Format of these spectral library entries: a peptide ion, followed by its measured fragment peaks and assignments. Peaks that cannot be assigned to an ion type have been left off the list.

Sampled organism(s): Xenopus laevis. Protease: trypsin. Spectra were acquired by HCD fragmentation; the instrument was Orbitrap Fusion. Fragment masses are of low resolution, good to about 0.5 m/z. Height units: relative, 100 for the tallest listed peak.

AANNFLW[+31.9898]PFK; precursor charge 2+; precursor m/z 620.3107
129.11	34 (y1-H2O)
143.04	19 (b2)
147.05	32 (y1)
229.09	26 (a3)
294.16	27 (y2)
354.18	13 (b4-NH3)
371.18	12 (b4)
373.10	16 (y3-H2O)
391.22	100 (y3)
392.17	17 (y3 iso1)
501.19	15 (b5-NH3)
518.22	16 (b5)
591.17	15 (y4-H2O)
592.26	26 (y4-NH3)
609.34	24 (y4)
722.25	26 (y5)
869.48	14 (y6)
983.45	20 (y7)
984.48	9 (y7 iso1)
1079.53	6 (y8-H2O)
1097.54	10 (y8)
Match probability: 90%